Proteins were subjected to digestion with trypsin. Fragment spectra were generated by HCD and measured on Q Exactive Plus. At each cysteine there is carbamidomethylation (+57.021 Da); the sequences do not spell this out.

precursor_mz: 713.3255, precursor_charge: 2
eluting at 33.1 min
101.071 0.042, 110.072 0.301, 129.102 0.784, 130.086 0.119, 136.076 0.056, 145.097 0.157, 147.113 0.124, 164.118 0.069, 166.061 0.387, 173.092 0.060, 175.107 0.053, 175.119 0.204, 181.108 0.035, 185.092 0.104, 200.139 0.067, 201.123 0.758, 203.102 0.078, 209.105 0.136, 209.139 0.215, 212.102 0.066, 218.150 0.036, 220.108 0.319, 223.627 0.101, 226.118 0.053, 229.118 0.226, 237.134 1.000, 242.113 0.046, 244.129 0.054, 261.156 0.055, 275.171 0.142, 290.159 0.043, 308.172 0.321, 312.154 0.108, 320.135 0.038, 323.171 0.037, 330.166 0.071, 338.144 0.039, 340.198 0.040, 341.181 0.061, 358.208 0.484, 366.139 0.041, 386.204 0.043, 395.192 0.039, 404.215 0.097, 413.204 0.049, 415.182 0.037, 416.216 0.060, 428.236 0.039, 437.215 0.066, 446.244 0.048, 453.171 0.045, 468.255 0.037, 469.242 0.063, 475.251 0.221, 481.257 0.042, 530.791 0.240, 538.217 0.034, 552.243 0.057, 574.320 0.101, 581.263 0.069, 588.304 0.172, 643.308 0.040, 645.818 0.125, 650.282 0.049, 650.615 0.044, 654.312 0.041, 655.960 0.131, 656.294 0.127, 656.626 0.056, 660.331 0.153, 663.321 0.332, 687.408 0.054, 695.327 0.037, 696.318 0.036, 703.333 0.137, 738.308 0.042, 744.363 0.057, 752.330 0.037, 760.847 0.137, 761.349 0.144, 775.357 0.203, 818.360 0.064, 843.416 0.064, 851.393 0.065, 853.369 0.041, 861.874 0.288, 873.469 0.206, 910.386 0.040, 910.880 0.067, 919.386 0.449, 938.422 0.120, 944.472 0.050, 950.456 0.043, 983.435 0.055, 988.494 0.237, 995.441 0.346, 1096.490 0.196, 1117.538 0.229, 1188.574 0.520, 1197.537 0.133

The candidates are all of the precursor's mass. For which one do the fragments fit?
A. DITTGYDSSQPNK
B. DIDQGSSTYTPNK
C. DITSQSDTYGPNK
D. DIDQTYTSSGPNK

It's A: DITTGYDSSQPNK.

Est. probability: 99%
Annotation: imm(Q) 101.071, y1-H2O 129.102, y1-NH3 130.086, imm(Y) 136.076, y1 147.113, a2 201.123, b2 229.118, y2-NH3 244.129, y2 261.156, b3-H2O 312.154, b3 330.166, y3-H2O 340.198, y3-NH3 341.181, y3 358.208, b4-H2O 413.204, y4-H2O 468.255, y4-NH3 469.242, y6-NH3 643.308, y6 660.331, y7 775.357, y8 938.422, y9 995.441, y10 1096.490, y11 1197.537